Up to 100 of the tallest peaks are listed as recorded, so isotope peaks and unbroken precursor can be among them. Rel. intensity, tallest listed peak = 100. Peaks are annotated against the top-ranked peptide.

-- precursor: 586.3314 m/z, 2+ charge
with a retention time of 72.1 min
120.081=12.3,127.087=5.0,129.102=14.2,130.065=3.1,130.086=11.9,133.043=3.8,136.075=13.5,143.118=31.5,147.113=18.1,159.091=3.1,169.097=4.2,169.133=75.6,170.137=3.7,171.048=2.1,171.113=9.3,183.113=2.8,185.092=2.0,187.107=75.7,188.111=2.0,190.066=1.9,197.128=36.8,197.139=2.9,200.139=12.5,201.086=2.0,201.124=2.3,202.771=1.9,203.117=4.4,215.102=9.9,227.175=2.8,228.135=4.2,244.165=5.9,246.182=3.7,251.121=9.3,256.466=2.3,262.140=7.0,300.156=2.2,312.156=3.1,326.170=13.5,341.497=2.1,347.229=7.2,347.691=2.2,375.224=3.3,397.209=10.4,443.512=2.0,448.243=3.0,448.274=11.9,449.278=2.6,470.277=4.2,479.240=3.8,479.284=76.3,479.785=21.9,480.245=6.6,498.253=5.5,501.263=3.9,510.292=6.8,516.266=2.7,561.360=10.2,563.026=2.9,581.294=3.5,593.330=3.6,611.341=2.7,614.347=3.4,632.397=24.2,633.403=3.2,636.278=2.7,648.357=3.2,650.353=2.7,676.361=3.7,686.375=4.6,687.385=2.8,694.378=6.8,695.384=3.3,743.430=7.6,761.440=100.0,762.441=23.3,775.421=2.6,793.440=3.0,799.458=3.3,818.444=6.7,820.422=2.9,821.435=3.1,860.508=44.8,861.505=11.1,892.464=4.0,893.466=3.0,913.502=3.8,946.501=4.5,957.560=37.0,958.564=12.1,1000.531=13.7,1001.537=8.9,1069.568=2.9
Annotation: y1 147.113, y2 246.182, y3 347.229, y4 448.274, y5 561.360, y6 632.397, y7 761.440, y8 860.508, y9 957.560, y9 2+ 479.284, b2 215.102, b3 312.156, y1-H2O 129.102, y1-NH3 130.086, y7-H2O 743.430, y9-H2O 2+ 470.277, a2 187.107, int(VP-CO) 169.133, int(TV-H2O) 183.113, int(VP) 197.128, int(EA) 201.086, int(TV) 201.124, int(VEA) 300.156, int(PVE) 326.170, int(PVEA) 397.209, int(PVEAL) 510.292, int(PVEALT) 611.341, int(VP-CO) 13C 170.137, a2 13C 188.111, y4 13C 449.278, y9 2+ 13C 479.785, y6 13C 633.403, y7 13C 762.441, y8 13C 861.505, y9 13C 958.564
ID: DVPVEALTTVK
Match probability: 99%
Chemical formula: C52H90N12O18; Matched intensity: 71%; Bonds covered: 9 of 10; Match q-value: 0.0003; Observed mass: 1170.648 Da; Residues the ladder does not order: D1-V2

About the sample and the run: The sample was digested using trypsin. Spectra were recorded on Orbitrap Exploris 480 using HCD fragmentation.